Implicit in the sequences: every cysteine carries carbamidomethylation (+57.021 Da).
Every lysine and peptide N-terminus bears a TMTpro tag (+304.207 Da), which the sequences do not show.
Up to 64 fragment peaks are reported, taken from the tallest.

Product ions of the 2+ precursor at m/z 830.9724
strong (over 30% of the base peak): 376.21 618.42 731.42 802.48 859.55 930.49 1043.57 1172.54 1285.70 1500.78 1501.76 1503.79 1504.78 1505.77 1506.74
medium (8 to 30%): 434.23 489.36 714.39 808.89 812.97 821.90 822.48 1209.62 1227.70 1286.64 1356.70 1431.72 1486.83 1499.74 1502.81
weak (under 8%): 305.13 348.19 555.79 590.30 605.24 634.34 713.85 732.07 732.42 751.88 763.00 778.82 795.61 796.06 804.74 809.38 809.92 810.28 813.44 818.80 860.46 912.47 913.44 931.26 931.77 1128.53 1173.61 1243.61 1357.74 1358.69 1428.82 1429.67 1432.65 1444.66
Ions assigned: y8 = 930.49 | y6 or b4 = 731.42 | y11 = 1285.70 | y9 = 1043.57 | b3 = 618.42 | b5 = 859.55 | y10 = 1172.54 | y7 = 802.48 | b1 = 376.21 | parent-H2O++ = 821.90 | b2 = 489.36 | b11 = 1486.83 | y11 iso1 = 1286.64 | b9 = 1227.70 | b9-H2O = 1209.62 | y6-NH3 = 714.39 | y3 = 434.23 | b10 = 1358.69 | a1 = 348.19 | b8 = 1128.53 | a3 = 590.30 | y10 iso1 = 1173.61 | y8-NH3 = 913.44 | b5 iso1 = 860.46 | y5 = 634.34
Putative IDs:
  ALELQAPTVMQR (confidence 0.99)
PTMs: only the fixed ones
Calculated monoisotopic mass: 1659.9303 Da
Precursor mass error: -0.0 ppm
Intensity explained: 55%
Protein: ATP synthase subunit alpha (atpA, A0ABY3WLA3)
Location: 132-143
Precursor neutral mass: 1659.930 Da
Residues the ladder does not order: A6-P7

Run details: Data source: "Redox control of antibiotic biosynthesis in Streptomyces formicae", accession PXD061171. The analysed material came from Streptomyces formicae. The sample: material: whole-cell biomass; medium: SFM agar; time: 5 days growth. Proteins were subjected to digestion with trypsin. The fragmentation method was CID, and the measurements were made on Orbitrap Eclipse. Low-resolution MS/MS; allow 0.5 m/z on fragment masses.